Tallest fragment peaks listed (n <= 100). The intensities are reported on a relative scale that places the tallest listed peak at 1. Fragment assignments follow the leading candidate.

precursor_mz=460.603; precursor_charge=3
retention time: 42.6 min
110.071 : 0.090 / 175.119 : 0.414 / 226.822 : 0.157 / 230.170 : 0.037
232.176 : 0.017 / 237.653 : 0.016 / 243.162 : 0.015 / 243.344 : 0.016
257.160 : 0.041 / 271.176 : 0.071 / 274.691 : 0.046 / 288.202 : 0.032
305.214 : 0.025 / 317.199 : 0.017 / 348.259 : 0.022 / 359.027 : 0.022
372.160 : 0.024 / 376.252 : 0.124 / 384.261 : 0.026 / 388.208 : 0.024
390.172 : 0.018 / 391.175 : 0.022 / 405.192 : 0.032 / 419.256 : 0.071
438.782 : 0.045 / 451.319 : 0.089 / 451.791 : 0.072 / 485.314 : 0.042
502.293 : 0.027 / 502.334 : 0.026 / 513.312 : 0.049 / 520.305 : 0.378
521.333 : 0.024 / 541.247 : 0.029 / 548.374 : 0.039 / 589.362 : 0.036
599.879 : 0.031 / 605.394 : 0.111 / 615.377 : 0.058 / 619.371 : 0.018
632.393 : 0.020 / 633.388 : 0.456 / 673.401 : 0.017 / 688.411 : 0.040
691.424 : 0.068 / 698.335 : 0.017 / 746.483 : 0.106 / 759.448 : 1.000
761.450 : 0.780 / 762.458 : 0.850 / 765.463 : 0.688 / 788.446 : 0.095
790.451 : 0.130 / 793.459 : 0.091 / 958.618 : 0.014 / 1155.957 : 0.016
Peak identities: 110.071 is imm H; 257.160 is b2 2+; 274.691 is y2 2+; 305.214 is whole tag; 348.259 is a1; 376.252 is b1; 388.208 is b4 2+; 451.319 is y1; 485.314 is a2; 513.312 is b2; 548.374 is y2; 605.394 is y3
Putative IDs:
* [TMTpro]-AHFDGPK[TMTpro], probability 90%
Modified residues: a TMTpro tag on the N-terminus and a TMTpro tag on K7
Theoretical neutral mass: 1378.7854 Da
Matched intensity: 10%
Backbone bonds with an ion: 5 of 6
Protein: Phosphoribosylformylglycinamidine synthase subunit PurL (purL, Q6MIZ0)
Observed mass: 1378.787 Da
Stretches of unproven order: F3-D4

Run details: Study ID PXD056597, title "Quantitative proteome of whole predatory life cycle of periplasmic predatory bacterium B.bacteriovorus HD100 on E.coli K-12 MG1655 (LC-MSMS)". The sample under study is from Bdellovibrio bacteriovorus HD100. The sample: strain: HD100 and K-12 MG1655; material: cell pellet; genotype: wild type; medium: Ca/HEPES buffer. The enzyme used for digestion was trypsin. Mass spectrometer: Orbitrap Fusion Lumos.